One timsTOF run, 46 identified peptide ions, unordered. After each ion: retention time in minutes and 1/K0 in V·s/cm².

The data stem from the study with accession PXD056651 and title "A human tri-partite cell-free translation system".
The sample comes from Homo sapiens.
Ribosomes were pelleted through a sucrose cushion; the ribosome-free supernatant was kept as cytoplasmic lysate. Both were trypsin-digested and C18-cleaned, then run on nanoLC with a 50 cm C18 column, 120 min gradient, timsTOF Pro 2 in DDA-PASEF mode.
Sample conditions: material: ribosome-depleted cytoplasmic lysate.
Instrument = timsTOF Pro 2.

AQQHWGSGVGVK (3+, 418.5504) RT 22.2 min; 1/K0 = 0.708
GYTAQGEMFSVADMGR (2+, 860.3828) RT 73.0 min; 1/K0 = 1.060
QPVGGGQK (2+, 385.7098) RT 8.6 min; 1/K0 = 0.706
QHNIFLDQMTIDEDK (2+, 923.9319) RT 68.3 min; 1/K0 = 1.106
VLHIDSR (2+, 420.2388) RT 18.5 min; 1/K0 = 0.787
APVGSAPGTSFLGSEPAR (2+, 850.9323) RT 61.2 min; 1/K0 = 1.079
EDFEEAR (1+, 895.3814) RT 67.4 min; 1/K0 = 1.088
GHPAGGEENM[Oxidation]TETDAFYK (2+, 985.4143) RT 29.9 min; 1/K0 = 1.117
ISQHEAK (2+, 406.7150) RT 2.7 min; 1/K0 = 0.746
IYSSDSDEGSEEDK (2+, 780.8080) RT 14.0 min; 1/K0 = 0.984
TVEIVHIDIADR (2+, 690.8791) RT 66.6 min; 1/K0 = 0.995
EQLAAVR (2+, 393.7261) RT 22.6 min; 1/K0 = 0.750
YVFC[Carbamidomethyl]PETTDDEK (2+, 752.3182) RT 46.4 min; 1/K0 = 0.996
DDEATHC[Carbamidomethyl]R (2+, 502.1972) RT 5.0 min; 1/K0 = 0.807
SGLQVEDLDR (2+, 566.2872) RT 47.5 min; 1/K0 = 0.862
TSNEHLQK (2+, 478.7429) RT 8.5 min; 1/K0 = 0.796
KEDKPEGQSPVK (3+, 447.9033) RT 9.0 min; 1/K0 = 0.756
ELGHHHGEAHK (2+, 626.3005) RT 0.0 min; 1/K0 = 0.898
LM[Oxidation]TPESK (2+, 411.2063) RT 13.4 min; 1/K0 = 0.757
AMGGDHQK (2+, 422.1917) RT 0.4 min; 1/K0 = 0.765
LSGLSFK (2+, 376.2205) RT 47.6 min; 1/K0 = 0.711
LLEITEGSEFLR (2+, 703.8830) RT 83.7 min; 1/K0 = 0.980
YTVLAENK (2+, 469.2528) RT 27.8 min; 1/K0 = 0.804
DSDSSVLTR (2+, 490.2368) RT 23.4 min; 1/K0 = 0.820
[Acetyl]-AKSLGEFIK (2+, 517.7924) RT 77.6 min; 1/K0 = 0.844
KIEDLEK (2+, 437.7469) RT 14.9 min; 1/K0 = 0.766
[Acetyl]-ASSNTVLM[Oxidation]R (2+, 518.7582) RT 37.9 min; 1/K0 = 0.855
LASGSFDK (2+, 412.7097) RT 19.1 min; 1/K0 = 0.742
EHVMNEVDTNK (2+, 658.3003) RT 16.1 min; 1/K0 = 0.903
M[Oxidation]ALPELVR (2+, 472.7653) RT 56.1 min; 1/K0 = 0.830
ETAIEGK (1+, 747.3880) RT 10.6 min; 1/K0 = 1.079
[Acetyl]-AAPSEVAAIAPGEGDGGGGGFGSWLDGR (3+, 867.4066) RT 104.4 min; 1/K0 = 1.104
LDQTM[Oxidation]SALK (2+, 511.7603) RT 45.5 min; 1/K0 = 0.844
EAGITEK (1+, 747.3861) RT 10.6 min; 1/K0 = 1.096
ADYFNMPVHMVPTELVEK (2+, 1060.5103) RT 91.2 min; 1/K0 = 1.185
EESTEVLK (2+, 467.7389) RT 20.6 min; 1/K0 = 0.837
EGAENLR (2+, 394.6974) RT 11.8 min; 1/K0 = 0.750
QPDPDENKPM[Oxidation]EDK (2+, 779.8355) RT 9.7 min; 1/K0 = 0.976
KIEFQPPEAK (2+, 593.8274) RT 38.8 min; 1/K0 = 0.914
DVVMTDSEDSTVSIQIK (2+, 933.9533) RT 71.7 min; 1/K0 = 1.105
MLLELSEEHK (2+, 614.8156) RT 49.9 min; 1/K0 = 0.938
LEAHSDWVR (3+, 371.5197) RT 28.5 min; 1/K0 = 0.711
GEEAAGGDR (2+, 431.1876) RT 5.5 min; 1/K0 = 0.759
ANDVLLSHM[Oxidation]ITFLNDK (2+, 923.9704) RT 96.8 min; 1/K0 = 1.203
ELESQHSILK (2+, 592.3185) RT 27.1 min; 1/K0 = 0.906
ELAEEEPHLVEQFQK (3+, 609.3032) RT 59.6 min; 1/K0 = 0.845